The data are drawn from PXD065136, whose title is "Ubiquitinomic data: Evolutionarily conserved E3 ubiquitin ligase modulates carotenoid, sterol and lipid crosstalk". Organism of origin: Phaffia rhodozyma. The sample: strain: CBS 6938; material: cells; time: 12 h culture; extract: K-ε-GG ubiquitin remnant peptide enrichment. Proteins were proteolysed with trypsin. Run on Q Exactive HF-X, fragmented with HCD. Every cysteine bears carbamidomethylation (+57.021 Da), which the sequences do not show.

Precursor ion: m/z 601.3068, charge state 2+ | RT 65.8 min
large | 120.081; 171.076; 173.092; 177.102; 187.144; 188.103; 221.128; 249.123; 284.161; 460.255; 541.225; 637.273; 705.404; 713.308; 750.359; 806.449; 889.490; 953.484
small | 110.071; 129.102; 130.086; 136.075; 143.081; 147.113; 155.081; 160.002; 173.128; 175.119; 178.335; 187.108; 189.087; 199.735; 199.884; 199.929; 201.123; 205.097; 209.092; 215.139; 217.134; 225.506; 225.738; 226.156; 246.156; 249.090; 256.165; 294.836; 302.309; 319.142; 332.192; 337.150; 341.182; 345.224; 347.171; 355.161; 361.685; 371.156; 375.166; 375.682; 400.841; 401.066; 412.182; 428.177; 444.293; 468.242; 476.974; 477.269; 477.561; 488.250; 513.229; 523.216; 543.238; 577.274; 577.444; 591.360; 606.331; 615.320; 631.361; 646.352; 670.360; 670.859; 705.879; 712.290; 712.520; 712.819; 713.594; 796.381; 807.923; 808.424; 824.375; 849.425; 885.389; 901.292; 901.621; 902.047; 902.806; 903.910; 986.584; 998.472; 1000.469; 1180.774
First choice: TFM[+15.9949]TNFVVAR 99%
PTMs: oxidation on M3 | Calculated monoisotopic mass: 1200.5961 Da | Precursor mass error: +2.4 ppm | Matched intensity: 26% | Source protein: Chimaerin and related Rho GTPase activating proteins (A0A0F7ST15) | Protein positions: 489-498 | Stretches of unproven order: T1-F2
Identified fragments: 175.119 y1 | 246.156 y2 | 345.224 y3 | 444.293 y4 | 591.360 y5 | 705.404 y6 | 806.449 y7 | 953.484 y8 | 249.123 b2 | 889.490 y8-CH4SO | 468.242 y8-H2O++ | 221.128 a2 | 460.255 int(NFVV) | 120.081 F immonium